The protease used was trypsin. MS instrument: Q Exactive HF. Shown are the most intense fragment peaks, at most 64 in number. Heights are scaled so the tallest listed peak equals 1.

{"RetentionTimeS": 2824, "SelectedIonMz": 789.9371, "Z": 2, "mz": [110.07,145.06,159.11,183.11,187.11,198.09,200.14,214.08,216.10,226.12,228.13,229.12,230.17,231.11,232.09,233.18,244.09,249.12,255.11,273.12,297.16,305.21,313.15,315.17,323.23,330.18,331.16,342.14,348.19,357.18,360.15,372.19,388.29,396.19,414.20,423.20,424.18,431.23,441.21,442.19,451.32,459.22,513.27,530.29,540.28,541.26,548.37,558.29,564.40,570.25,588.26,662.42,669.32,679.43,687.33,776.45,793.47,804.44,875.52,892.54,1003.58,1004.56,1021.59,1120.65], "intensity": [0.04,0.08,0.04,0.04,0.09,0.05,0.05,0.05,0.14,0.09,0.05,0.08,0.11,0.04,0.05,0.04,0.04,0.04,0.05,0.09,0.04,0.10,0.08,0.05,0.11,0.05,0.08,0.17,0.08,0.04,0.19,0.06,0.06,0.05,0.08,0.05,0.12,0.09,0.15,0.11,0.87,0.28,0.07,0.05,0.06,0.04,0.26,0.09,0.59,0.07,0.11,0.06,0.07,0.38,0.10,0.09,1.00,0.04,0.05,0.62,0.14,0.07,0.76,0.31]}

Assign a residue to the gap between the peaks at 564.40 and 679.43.
The match is aspartate (D): gap 115.03, residue mass 115.03.

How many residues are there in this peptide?
Its length is 12 residues.

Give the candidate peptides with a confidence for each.
VSGSQVEVNDIK(+304.21)
ID confidence: 0.99

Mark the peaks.
y4 (793.47), y1 (451.32), y6 (1021.59), y5 (892.54), y2 (564.40), y3 (679.43), y7 (1120.65), b5 (459.22), internal SGSQ (360.15), b5-H2O (441.21), y6-H2O (1003.58), internal SQ (216.10), b5-NH3 (442.19), b7 (687.33), intact tag (305.21), b6 (558.29), b2 (187.11), b3-H2O (226.12), a5 (431.23), y4-NH3 (776.45), internal GSQ (273.12), internal SG (145.06), internal VE (229.12), b4 (331.16), b4-H2O (313.15), b7-H2O (669.32), y6-NH3 (1004.56), internal GSQV (372.19), b6-H2O (540.28), a6 (530.29), internal SQ-H2O (198.09), y5-NH3 (875.52), internal QV-CO (200.14), internal GSQ-H2O (255.11), internal QV (228.13), internal SQV (315.17), internal SGS-H2O (214.08), internal SGS (232.09), internal QVE (357.18), b6-NH3 (541.26), a2 (159.11), internal SQV-H2O (297.16)

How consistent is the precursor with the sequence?
Calculated m/z: 789.9365; error: +0.7 ppm.

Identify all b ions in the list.
b2, b4, b5, b6 and b7.

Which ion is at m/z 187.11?
That peak, m/z 187.11, is b2: the first 2 residues (VS), charge 1+.